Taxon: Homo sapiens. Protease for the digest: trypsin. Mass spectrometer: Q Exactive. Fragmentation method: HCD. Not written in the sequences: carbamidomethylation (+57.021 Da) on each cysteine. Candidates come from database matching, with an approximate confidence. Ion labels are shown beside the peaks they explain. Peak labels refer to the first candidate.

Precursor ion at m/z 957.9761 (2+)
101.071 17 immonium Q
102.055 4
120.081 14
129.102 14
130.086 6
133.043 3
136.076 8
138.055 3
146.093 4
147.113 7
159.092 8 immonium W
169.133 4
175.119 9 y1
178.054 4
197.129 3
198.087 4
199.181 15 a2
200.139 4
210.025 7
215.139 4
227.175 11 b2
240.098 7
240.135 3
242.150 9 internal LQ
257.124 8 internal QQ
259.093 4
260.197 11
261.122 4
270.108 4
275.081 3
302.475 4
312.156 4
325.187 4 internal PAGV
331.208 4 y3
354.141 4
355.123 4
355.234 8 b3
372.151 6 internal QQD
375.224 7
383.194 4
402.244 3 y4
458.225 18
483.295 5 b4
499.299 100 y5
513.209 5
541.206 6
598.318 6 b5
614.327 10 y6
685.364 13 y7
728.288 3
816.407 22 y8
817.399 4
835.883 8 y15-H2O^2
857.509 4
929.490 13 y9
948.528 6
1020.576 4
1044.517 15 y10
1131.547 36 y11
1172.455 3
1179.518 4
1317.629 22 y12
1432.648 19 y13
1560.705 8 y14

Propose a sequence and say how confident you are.
ILQQDWSDLMADPAGVR - near certain, 99%

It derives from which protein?
Envoplakin-like protein (EVPLL, A8MZ36), residues 204 to 220; the same sequence is also encoded elsewhere (other genes: 1).

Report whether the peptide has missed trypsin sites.
No site was missed.

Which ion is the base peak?
Peak m/z 499.299 -> y5: the last 5 residues (PAGVR), charge 1+.

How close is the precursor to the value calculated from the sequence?
Using the theoretical m/z of 957.9725, one obtains an error of +3.7 ppm.